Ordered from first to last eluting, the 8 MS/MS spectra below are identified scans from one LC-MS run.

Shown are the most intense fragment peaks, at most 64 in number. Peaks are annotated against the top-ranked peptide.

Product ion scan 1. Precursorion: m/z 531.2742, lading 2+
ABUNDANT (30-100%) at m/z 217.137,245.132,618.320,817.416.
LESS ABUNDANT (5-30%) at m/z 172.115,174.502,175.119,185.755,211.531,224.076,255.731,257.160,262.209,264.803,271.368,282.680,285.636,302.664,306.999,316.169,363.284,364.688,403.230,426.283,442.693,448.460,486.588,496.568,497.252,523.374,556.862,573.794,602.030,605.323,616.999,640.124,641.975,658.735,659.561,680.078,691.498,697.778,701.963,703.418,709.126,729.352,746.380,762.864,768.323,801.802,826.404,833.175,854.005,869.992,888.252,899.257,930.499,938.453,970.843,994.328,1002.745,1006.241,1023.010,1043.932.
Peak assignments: 175.119 (y1), 403.230 (y3), 618.320 (y6), 746.380 (y7), 817.416 (y8), 930.499 (y9), 245.132 (b2), 316.169 (b3), 729.352 (y7-17), 364.688 (y7-18^2), 217.137 (a2)
Assignment: MLAQSGAIDR
Chance of being right: 99%
Formula: C43H76N14O15S | Precursor error: +0.3 ppm | Intensity explained: 50% | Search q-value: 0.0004

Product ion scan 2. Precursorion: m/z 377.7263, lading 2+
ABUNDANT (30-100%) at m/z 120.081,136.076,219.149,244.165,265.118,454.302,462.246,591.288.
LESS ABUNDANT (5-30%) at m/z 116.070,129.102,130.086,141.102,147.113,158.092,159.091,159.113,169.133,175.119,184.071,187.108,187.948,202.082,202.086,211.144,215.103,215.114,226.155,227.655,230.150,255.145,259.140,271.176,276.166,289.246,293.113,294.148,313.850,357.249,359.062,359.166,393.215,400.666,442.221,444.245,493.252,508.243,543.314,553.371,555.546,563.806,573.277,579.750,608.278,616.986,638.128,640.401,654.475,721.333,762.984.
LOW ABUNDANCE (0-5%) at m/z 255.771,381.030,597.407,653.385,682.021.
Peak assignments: 147.113 (y1), 244.165 (y2), 357.249 (y3), 454.302 (y4), 227.655 (y4^2), 553.371 (y5), 640.401 (y6), 202.082 (b3), 129.102 (y1-18), 130.086 (y1-17), 226.155 (y2-18), 184.071 (b3-18)
Assignment: GGSVPLPK
Chance of being right: 99%
Formula: C34H59N9O10 | Precursor error: -0.6 ppm | Intensity explained: 22% | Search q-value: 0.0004

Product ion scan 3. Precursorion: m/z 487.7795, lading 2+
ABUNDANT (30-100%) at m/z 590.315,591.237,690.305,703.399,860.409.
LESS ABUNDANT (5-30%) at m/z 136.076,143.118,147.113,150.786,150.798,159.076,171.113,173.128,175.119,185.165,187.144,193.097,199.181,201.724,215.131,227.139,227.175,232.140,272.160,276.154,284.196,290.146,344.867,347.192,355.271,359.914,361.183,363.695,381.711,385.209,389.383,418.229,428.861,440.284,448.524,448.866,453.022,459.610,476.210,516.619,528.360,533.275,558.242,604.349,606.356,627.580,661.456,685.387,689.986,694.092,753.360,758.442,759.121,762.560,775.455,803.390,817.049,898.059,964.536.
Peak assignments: 147.113 (y1), 276.154 (y2), 347.192 (y3), 418.229 (y4), 590.315 (y6), 703.399 (y7), 159.076 (b2), 272.160 (b3), 685.387 (y7-18), 284.196 (int(GIL))
Assignment: TGILTAAAEK
Chance of being right: 99%
Formula: C42H75N11O15 | Precursor error: +0.0 ppm | Intensity explained: 24% | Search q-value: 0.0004

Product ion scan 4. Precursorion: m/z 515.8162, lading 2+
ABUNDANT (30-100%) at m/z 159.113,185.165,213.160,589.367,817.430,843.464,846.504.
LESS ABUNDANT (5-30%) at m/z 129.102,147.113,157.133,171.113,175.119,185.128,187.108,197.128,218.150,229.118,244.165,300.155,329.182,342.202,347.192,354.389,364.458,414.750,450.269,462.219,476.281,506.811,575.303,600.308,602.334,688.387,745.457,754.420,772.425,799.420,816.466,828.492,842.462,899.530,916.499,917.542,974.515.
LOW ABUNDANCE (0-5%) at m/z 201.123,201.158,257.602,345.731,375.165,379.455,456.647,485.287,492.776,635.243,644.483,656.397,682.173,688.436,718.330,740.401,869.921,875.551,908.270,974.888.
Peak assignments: 175.119 (y1), 476.281 (y4), 589.367 (y5), 688.436 (y6), 745.457 (y7), 846.504 (y8), 917.542 (y9), 185.128 (b2), 828.492 (y8-18), 414.750 (y8-18^2), 899.530 (y9-18), 450.269 (y9-18^2), 157.133 (a2), 506.811 (precursor-18^2), 329.182 (int(ATGV))
Assignment: IATGVLSTLR
Chance of being right: 99%
Formula: C45H83N13O14 | Precursor error: -0.4 ppm | Intensity explained: 27% | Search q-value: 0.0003

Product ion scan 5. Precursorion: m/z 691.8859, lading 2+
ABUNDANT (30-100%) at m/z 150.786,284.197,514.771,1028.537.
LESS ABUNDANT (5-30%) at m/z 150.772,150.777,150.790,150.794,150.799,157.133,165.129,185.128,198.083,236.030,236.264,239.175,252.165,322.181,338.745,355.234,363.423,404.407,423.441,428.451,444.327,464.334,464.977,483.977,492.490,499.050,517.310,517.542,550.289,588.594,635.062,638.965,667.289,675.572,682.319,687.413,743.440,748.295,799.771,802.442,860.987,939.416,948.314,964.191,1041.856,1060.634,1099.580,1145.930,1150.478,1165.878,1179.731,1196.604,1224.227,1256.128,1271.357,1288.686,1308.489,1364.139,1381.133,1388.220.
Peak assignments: 517.310 (y5), 687.413 (y7), 802.442 (y8), 1028.537 (y10), 514.771 (y10^2), 1099.580 (y11), 550.289 (y11^2), 185.128 (b2), 284.197 (b3), 355.234 (b4), 157.133 (a2)
Assignment: LAVAPEDGLSLAAR
Chance of being right: 90%
Formula: C60H103N17O20 | Precursor error: +0.5 ppm | Intensity explained: 36% | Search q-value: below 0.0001

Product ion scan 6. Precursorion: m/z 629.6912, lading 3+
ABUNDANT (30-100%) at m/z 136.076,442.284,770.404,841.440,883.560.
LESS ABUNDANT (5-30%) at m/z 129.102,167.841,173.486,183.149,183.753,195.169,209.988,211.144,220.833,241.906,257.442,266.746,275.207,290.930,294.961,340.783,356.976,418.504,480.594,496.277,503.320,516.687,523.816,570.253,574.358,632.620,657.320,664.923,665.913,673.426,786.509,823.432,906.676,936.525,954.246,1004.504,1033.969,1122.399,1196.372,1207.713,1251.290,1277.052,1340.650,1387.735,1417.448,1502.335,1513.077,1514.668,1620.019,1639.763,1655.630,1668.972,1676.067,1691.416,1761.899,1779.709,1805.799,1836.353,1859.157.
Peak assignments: 275.207 (y2), 503.320 (y4), 574.358 (y5), 673.426 (y6), 786.509 (y7), 883.560 (y8), 442.284 (y8^2), 523.816 (y9^2), 657.320 (b7), 770.404 (b8), 841.440 (b9), 1004.504 (b10), 129.102 (y1-18), 823.432 (b9-18), 183.149 (int(PL-28)), 211.144 (int(PL)), 496.277 (int(PLVAD)), 136.076 (immonium Y)
Assignment: KEGGLGDLAYPLVADLKK
Chance of being right: 99%
Formula: C86H143N21O26 | Precursor error: +0.2 ppm | Intensity explained: 57% | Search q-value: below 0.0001

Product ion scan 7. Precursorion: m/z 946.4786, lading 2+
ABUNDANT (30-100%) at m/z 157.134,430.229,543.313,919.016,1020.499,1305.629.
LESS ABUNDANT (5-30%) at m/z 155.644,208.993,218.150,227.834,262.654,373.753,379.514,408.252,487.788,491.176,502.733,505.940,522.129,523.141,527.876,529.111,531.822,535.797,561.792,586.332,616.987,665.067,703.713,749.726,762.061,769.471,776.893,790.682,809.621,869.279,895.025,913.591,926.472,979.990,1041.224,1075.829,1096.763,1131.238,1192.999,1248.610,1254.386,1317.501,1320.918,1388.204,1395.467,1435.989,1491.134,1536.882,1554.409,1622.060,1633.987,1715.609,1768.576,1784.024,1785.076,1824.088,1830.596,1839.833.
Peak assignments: 218.150 (y2), 430.229 (y4), 543.313 (y5), 1020.499 (y9), 1248.610 (y11), 1305.629 (y12), 157.134 (a2)
Assignment: AIIGTMGDIDAYQLPDAK
Chance of being right: 90%
Formula: C83H134N20O28S | Precursor error: +1.5 ppm | Intensity explained: 19% | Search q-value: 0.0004

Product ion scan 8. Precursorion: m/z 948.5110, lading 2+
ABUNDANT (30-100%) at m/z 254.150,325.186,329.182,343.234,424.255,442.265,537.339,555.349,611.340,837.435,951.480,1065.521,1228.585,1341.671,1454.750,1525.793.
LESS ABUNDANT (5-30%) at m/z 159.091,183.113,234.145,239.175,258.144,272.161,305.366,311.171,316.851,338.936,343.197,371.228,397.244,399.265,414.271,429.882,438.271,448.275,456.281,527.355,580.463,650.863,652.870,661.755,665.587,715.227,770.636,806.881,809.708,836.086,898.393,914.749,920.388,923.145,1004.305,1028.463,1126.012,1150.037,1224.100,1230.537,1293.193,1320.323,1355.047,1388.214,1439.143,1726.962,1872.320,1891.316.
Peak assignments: 234.145 (y2), 448.275 (y4), 611.340 (y5), 837.435 (y7), 951.480 (y8), 1065.521 (y9), 1228.585 (y10), 1341.671 (y11), 1454.750 (y12), 1525.793 (y13), 272.161 (b3), 371.228 (b4), 442.265 (b5), 555.349 (b6), 183.113 (b2-18), 254.150 (b3-18), 424.255 (b5-18), 537.339 (b6-18), 343.234 (a4), 414.271 (a5), 527.355 (a6), 258.144 (int(SAV)), 329.182 (int(SAVA))
Assignment: LSAVAILYNNPEYTLSK
Chance of being right: 99%
Formula: C87H138N20O27 | Precursor error: +1.8 ppm | Intensity explained: 59% | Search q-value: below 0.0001

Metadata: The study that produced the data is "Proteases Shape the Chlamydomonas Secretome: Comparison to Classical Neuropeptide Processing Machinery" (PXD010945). organism=Chlamydomonas reinhardtii. Recorded for this sample: material: soluble secretome of mating gametes; extract: SDS-PAGE gel slice, tryptic digest. The digest was prepared with trypsin. Spectra were acquired on Orbitrap Fusion.